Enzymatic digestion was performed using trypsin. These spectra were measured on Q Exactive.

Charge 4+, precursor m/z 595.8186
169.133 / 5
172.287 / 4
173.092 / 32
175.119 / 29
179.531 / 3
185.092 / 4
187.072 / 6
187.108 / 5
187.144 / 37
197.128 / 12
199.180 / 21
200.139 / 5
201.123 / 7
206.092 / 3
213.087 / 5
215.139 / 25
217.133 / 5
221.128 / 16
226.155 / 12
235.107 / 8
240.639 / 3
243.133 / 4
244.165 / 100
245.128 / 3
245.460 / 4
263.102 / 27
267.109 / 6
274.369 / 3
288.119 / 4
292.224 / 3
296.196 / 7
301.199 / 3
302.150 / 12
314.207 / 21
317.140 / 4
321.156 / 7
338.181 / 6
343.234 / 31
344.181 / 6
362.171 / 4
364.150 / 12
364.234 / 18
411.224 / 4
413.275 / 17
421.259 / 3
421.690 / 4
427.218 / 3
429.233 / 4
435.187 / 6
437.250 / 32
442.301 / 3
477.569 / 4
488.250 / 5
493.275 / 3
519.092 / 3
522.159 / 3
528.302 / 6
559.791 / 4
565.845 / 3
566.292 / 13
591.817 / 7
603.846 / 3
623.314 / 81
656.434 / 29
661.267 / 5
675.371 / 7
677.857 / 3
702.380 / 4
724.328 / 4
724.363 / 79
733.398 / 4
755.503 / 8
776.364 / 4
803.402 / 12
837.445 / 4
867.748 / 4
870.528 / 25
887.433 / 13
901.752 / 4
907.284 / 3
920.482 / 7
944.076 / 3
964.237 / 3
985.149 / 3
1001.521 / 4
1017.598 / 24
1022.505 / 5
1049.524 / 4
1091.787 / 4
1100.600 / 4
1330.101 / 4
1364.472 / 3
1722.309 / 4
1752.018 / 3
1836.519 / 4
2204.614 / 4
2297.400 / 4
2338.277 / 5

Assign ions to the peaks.
y5: 623.314
y6: 724.363
y3: 437.250
y1: 175.119
internal IVT: 314.207
a2: 199.180
b3: 364.234
y4: 566.292
b8: 887.433
y8-H2O: 920.482
y2-NH3: 321.156
internal IVT-H2O: 296.196
b11-H2O++: 591.817
y2: 338.181
internal TLE: 344.181
y9-H2O: 1049.524
y7: 837.445
internal TGE: 288.119
b4: 493.275

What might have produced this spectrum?
  ILHEAEGHIVTLETLTGEVYR | firm, 99%
Looks chimeric with: ATFDVTLVVPK (2+), giving b2 173.092, y2 244.165, y3 343.234, b4 435.187, y4 442.301, y6 656.434, y7 755.503, y8 870.528, y9 1017.598